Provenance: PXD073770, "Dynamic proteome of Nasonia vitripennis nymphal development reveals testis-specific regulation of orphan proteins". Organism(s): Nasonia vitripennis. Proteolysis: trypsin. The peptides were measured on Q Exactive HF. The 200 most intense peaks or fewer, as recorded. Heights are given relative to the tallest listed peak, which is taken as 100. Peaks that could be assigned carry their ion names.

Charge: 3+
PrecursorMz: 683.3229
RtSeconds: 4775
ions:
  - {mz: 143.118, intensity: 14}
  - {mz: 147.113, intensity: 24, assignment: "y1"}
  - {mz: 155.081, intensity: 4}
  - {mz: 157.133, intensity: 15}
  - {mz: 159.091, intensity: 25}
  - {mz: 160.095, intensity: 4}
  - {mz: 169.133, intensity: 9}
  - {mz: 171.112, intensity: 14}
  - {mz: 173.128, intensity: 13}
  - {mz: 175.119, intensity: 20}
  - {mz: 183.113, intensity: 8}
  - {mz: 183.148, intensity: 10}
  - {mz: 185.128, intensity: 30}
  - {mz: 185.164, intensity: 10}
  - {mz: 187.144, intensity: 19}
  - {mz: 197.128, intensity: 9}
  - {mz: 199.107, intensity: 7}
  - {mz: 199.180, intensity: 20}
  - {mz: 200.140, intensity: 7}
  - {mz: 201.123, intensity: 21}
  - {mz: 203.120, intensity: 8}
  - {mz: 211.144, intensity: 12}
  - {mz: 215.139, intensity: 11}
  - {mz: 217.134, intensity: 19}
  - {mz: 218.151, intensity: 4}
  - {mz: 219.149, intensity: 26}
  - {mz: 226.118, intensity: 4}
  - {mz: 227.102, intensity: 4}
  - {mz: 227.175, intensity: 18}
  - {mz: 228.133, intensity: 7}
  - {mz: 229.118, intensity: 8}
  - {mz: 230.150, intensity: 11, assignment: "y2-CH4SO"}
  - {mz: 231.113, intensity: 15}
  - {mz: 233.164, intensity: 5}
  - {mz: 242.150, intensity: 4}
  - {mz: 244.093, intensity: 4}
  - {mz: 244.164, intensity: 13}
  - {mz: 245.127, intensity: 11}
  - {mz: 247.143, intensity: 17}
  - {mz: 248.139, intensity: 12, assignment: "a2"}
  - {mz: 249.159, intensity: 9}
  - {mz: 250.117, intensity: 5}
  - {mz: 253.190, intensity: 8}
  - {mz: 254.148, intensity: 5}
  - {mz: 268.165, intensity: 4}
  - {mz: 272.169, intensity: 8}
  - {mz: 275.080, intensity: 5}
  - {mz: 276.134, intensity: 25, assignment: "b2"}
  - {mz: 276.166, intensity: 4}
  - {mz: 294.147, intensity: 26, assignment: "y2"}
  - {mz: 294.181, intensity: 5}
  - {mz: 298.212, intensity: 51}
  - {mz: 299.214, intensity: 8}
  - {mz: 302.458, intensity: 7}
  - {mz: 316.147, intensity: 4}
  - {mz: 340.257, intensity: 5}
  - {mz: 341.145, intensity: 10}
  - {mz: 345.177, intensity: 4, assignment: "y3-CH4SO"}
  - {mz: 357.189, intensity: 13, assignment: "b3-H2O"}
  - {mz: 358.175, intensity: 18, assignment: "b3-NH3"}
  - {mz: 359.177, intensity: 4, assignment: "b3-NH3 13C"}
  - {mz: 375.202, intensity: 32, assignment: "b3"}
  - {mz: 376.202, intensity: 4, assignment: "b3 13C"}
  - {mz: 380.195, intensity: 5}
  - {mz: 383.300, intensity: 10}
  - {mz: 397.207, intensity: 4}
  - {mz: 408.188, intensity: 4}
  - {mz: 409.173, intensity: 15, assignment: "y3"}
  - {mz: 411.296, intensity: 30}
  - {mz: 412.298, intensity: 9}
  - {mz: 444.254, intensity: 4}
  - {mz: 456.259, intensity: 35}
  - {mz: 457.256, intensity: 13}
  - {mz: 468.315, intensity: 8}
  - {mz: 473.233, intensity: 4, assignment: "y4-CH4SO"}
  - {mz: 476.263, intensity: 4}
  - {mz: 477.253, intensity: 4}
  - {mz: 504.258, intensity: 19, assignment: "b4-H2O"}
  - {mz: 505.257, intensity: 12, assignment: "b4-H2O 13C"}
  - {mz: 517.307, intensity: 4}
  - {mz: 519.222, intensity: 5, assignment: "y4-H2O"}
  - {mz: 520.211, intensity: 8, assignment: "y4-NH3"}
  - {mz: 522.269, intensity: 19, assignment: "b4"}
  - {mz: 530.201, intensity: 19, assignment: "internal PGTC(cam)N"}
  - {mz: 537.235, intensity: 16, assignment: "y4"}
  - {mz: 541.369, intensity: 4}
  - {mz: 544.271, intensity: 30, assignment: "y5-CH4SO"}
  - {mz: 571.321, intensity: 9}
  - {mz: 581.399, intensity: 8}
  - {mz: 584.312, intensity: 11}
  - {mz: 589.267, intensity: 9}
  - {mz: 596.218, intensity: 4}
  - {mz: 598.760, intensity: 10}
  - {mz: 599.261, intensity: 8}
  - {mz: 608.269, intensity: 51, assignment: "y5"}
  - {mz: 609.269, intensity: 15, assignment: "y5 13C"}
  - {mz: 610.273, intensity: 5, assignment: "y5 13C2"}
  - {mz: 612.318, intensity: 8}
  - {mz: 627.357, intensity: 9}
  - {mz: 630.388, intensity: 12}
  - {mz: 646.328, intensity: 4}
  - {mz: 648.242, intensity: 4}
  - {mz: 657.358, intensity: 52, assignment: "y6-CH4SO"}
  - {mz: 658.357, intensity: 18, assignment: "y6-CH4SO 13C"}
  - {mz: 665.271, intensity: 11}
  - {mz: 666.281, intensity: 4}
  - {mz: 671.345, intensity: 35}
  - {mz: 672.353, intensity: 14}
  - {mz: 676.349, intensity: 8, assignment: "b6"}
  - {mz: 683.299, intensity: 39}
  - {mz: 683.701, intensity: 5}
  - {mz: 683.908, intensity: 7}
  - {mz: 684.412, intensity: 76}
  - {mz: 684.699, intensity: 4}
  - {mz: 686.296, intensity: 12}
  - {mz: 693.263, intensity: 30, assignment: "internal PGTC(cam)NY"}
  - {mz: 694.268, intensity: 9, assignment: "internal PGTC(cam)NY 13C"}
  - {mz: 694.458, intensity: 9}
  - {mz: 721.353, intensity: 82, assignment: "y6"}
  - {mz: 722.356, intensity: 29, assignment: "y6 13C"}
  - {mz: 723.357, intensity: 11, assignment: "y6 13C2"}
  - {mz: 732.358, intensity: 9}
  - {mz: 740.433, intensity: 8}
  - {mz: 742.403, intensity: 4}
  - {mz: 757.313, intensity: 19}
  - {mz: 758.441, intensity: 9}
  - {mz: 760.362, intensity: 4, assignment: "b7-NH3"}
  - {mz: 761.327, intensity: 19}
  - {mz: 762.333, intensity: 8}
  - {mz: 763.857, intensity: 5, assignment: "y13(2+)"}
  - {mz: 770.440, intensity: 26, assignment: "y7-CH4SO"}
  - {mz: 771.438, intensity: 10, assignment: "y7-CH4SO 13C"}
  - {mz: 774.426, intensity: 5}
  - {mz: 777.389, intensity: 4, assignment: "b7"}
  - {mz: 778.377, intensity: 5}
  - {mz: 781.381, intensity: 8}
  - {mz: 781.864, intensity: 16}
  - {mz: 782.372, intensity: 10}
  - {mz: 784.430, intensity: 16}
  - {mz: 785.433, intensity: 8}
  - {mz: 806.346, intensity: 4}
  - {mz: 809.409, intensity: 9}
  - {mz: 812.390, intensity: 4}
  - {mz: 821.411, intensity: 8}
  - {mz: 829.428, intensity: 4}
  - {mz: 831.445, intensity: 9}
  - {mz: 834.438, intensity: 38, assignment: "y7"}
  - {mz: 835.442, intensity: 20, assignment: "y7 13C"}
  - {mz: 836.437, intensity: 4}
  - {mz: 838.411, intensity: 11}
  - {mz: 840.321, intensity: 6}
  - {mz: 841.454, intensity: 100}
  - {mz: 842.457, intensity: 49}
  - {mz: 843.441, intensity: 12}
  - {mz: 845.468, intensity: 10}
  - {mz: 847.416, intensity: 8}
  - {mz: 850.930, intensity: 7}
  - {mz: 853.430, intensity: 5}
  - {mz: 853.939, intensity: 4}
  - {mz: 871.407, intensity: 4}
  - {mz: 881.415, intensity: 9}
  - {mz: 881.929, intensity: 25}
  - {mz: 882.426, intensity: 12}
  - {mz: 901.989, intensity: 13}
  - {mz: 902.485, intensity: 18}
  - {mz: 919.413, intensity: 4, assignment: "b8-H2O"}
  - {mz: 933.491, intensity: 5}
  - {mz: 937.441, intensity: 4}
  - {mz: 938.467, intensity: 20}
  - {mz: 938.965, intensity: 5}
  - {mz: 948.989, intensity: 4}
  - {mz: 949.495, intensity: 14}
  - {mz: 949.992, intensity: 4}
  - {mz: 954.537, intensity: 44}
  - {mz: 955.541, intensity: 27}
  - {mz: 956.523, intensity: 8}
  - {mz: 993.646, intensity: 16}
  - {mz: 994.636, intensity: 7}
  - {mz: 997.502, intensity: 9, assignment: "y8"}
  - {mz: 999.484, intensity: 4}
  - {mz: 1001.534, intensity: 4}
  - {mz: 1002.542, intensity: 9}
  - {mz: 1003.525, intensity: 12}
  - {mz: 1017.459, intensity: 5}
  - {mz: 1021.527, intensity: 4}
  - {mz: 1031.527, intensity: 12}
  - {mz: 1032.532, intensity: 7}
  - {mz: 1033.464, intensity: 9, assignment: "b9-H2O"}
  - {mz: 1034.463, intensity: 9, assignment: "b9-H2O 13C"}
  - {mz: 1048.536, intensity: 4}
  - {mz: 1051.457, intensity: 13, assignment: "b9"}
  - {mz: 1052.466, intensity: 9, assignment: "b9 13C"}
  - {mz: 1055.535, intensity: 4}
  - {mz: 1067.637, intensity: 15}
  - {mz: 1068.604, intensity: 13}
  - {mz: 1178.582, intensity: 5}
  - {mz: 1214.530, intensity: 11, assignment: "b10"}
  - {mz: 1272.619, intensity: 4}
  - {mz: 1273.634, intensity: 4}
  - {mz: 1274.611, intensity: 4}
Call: QFVFPGTC(cam)NYILAQDM(ox)K [confident]
PTMs: carbamidomethylation on C8 and oxidation on M16
Formula: C92H138N22O27S2
Precursor error: -3.6 ppm
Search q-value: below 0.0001
Source protein: Apolipophorins (100120378, A0A7M7G5E8)
Protein positions: 2828-2844
Species: Nasonia vitripennis
Measured neutral mass: 2046.947 Da
Order taken from the database: Q1-F2, P5-G6, C8-N9
Probable co-eluting peptide: LAILLGLSQPPSR, 2+, precursor 682.92. Ions: y1 at 175.12, b2 at 185.13, b3 at 298.21, b4 at 411.30, b6 at 581.40, y5 at 584.31, y6 at 671.35, y7 at 784.43, y8 at 841.45, y9 at 954.54